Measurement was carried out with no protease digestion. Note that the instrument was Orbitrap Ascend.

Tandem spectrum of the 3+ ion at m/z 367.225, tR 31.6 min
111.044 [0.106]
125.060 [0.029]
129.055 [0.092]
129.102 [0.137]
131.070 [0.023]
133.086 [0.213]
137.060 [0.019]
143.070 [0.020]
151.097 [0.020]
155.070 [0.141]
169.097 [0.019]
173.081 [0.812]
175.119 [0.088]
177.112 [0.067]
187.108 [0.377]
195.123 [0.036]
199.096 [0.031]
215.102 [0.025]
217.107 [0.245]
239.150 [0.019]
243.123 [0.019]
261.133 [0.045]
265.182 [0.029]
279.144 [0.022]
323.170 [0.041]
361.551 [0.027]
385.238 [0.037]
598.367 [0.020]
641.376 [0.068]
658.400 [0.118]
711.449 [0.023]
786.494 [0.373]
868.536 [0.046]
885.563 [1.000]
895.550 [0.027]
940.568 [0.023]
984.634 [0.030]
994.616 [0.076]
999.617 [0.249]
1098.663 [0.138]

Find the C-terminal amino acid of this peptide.
That is arginine (R).

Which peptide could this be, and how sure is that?
DVVKEVVRR 99%

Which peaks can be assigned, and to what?
175.12: y1, 187.11: a2, 215.10: b2, 265.18: y4++, 361.55: precursor-NH3+++, 385.24: y6-NH3++, 641.38: y5-NH3, 658.40: y5, 786.49: y6, 868.54: y7-NH3, 885.56: y7, 984.63: y8

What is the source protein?
Sucrase-isomaltase, intestinal (SI, P14410), residues 366 to 374.

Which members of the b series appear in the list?
b2.